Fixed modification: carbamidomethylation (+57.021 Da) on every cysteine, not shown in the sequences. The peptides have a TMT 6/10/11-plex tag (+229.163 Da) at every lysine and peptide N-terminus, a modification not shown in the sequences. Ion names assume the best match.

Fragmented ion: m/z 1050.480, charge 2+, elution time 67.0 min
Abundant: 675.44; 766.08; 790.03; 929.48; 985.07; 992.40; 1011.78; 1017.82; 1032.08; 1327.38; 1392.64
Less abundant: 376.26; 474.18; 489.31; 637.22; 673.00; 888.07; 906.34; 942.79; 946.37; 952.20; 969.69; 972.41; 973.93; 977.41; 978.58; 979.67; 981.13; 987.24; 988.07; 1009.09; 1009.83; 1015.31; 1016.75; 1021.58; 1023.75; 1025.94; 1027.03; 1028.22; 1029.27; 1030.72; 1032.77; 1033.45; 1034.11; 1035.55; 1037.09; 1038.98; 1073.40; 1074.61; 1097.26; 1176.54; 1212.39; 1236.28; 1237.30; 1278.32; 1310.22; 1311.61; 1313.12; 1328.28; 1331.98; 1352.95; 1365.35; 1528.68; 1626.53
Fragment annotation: 376.26 = y1, 474.18 = b2, 489.31 = y2, 637.22 = b3, 675.44 = y4, 766.08 = b4, 790.03 = y5, 1028.22 = b6, 1073.40 = y8-H3PO4, 1097.26 = b7-H3PO4, 1212.39 = b8-H3PO4, 1236.28 = y9-H3PO4, 1237.30 = y9-H3PO4 iso1, 1310.22 = b8, 1327.38 = b9-H3PO4, 1328.28 = b9-H3PO4 iso1, 1365.35 = y10-H3PO4, 1528.68 = y11-H3PO4
Ranking:
1. DEYEYVS(+79.97)DDGELK: firm, 99%
PTMs: phosphorylation on S7; Chemical formula: C83[13C]8H137N16[15N]2O36P; Calculated monoisotopic mass: 2098.9390 Da; Matched intensity: 27%; Species: Mus musculus; Measured neutral mass: 2098.945 Da

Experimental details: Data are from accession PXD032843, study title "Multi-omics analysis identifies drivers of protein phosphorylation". The biological source of the sample is Mus musculus. Conditions of this sample: strain: Collaborative Cross strains (mixed in multiplex); material: liver; treatment: fasted 6 hours; extract: Fe-NTA phosphopeptide enrichment; multiplexed samples: male and female mice of 58 Collaborative Cross strains plus pooled reference. enzyme=trypsin. Fragmentation was carried out by CID. Fragment m/z values are accurate only to about 0.5.